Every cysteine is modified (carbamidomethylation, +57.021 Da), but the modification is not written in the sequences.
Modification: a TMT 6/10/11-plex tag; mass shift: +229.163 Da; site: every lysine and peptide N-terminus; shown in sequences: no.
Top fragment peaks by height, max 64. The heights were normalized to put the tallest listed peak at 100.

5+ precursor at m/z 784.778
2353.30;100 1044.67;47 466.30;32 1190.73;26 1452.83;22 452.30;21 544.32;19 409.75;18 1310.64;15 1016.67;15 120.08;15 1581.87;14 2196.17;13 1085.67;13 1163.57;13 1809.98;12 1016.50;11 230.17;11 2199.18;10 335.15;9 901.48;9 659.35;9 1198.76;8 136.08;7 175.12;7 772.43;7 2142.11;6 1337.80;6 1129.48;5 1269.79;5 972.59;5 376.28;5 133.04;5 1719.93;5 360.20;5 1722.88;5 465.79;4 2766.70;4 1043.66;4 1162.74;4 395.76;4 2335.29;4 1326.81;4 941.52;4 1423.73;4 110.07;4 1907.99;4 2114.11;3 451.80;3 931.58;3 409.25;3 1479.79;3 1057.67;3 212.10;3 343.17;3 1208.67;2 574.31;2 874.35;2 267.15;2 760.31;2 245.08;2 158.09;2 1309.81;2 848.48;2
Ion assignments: 175.12 = y1, 335.15 = y2, 760.31 = y5, 874.35 = y6, 1129.48 = y9, 972.59 = b7, 1085.67 = b8, 1198.76 = b9, 1269.79 = b10, 1326.81 = b11, 1719.93 = b14, 1907.99 = b16, 2142.11 = b18, 158.09 = y1-17, 466.30 = b2-17, 1057.67 = a8, 2114.11 = a18, 110.07 = imm H, 120.08 = imm F, 133.04 = imm C(cam), 136.08 = imm Y, 230.17 = intact tag
Likeliest peptide: RPYGVGLLIAGYDDMGPHIFQTCPSANYFDCR
Assignment confidence: strong, 90%
Not ruled out: n/a
Chemical formula: C172[13C]4H260N45[15N]O50S3; Calculated mass: 3918.8483 Da; Bond coverage: 13 of 31; Source protein: Proteasome subunit alpha type-1 (PSMA1, P25786); Residues: 126-157; Measured neutral mass: 3918.854 Da; Residues whose order the peaks leave open: R1-L7, Y12-D14, M15-G16, P17-H18, I19-C23, P24-A26, Y28-D30

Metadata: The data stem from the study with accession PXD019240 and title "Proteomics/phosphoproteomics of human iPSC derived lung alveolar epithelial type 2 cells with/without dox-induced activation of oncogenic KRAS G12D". The sample under study is from Homo sapiens. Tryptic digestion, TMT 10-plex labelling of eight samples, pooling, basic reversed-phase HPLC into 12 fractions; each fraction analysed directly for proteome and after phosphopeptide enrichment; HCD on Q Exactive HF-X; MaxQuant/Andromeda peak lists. Experimental condition: strain: iPSC line with NKX2-1 GFP and SFTPC tdTomato reporters; material: iPSC-derived alveolar epithelial type 2 cells; genotype: doxycycline-inducible KRAS G12D in AAVS1; extract: whole proteome; tmt mix: doxycycline vs vehicle. Enzyme: trypsin. Source instrument: Q Exactive HF-X. The software merged each recognised isotope cluster into one peak at charge 1.